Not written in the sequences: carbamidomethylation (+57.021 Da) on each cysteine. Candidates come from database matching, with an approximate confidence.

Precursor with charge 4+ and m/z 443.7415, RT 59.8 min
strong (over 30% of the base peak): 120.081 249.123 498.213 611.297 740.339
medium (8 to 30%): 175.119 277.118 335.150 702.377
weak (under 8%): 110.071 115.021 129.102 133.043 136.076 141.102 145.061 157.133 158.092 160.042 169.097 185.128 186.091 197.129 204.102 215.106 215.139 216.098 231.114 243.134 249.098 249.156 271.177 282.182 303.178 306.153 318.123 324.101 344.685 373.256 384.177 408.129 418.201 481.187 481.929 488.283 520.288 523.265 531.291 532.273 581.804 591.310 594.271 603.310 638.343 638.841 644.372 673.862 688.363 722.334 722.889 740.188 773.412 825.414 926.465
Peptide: SGALPALVHTHPSETVR 0.90
PTMs: none
Theoretical neutral mass: 1770.9377 Da
Mass error: -0.4 ppm
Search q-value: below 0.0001
Neutral mass: 1770.937 Da
Residues the ladder does not order: S1-G2, S13-V16
Matched peaks: 110.07 immonium H, 145.06 b_2, 158.09 y_1-17, 175.12 y_1, 216.10 b_3, 344.69 y_6^2, 481.93 y_13^3, 523.27 y_9-18^2, 532.27 y_9^2, 581.80 y_10^2, 591.31 y_5, 638.34 y_11^2, 638.84 y_11^2 iso1, 673.86 y_12^2, 688.36 y_6, 825.41 y_7, 926.47 y_8

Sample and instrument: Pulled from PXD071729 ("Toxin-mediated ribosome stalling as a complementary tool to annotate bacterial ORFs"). Sampled organism(s): Mycobacterium tuberculosis H37Rv. Proteins were digested with trypsin. What were the spectra measured on? Orbitrap Eclipse.